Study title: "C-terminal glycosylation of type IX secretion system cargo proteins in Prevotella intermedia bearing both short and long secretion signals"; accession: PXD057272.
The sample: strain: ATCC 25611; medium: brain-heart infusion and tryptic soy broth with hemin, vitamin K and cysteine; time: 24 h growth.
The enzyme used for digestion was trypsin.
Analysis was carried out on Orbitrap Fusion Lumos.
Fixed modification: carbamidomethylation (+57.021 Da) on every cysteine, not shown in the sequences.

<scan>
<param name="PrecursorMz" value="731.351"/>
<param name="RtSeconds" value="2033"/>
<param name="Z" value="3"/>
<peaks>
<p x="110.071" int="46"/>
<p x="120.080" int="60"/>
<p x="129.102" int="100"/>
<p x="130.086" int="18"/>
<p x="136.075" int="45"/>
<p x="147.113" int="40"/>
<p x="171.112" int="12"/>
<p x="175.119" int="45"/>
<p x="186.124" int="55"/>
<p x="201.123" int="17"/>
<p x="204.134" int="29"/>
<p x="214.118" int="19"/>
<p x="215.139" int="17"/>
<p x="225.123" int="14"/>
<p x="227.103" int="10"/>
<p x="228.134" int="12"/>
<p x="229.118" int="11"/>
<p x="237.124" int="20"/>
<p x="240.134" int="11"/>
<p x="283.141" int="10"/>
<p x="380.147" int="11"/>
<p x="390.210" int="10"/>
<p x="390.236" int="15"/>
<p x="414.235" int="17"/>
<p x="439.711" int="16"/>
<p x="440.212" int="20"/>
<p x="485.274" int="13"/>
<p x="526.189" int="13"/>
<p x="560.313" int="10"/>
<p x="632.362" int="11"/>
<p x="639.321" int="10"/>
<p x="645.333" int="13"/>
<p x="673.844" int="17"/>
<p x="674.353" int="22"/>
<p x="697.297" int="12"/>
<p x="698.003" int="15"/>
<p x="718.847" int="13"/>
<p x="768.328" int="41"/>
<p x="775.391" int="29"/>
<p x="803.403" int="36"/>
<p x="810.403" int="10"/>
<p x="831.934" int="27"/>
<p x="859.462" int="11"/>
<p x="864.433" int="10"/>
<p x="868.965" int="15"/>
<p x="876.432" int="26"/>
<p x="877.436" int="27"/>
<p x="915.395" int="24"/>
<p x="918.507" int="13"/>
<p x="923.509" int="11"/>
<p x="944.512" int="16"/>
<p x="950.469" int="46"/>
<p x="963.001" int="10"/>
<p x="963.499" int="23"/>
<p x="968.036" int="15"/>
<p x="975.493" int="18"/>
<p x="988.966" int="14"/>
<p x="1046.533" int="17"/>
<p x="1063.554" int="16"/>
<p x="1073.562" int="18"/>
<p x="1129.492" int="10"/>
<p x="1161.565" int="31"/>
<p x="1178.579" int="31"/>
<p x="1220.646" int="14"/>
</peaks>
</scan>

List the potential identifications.
AEHTSNGAFVDLFEENQKR
Confidence in the match: confident, 99%

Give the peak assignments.
175.119 is y1 | 674.353 is y5 | 803.403 is y6 | 950.469 is y7 | 1063.554 is y8 | 1178.579 is y9 | 877.436 is y15^2+ | 697.297 is b7 | 768.328 is b8 | 915.395 is b9 | 1129.492 is b11 | 1046.533 is y8-17 | 110.071 is imm H | 120.080 is imm F

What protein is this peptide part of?
Metalloendopeptidase PepO (CLI71_04170, A0A0S3UJX5), residues 57 to 75; the same sequence is also encoded elsewhere (other genes: 8).